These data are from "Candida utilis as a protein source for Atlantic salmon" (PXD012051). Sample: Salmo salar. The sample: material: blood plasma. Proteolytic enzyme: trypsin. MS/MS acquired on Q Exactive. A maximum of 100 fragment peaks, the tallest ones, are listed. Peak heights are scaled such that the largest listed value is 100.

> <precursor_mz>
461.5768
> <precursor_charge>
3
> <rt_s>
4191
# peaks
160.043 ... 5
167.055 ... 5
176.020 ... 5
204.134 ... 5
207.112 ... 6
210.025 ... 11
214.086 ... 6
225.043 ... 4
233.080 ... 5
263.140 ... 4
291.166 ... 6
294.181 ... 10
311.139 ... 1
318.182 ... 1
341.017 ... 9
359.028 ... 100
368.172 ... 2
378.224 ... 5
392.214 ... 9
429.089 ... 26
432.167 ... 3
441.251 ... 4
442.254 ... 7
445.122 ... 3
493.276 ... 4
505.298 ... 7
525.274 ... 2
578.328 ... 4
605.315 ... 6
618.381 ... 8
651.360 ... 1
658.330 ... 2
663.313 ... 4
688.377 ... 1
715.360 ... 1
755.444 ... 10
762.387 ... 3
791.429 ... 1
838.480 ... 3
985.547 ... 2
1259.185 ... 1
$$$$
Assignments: 204.134 -> y2 +GK | 291.166 -> y3 +S | 392.214 -> y4 +T | 505.298 -> y5 +I | 618.381 -> y6 +L | 755.444 -> y7 +H | 378.224 -> y7++ | 525.274 -> y9++ +FM[+15.9949] | 838.480 -> y8-CH4SO | 985.547 -> y9-CH4SO | 493.276 -> y9-CH4SO++
Peptide call: YGIFM[+15.9949]HLITSGK
Confidence: confident
Molecular formula: C64H99N15O17S
Precursor mass error: +1.6 ppm
Share of listed intensity explained: 20%
Residues the ladder does not order: Y1-I3, F4-M5, G11-K12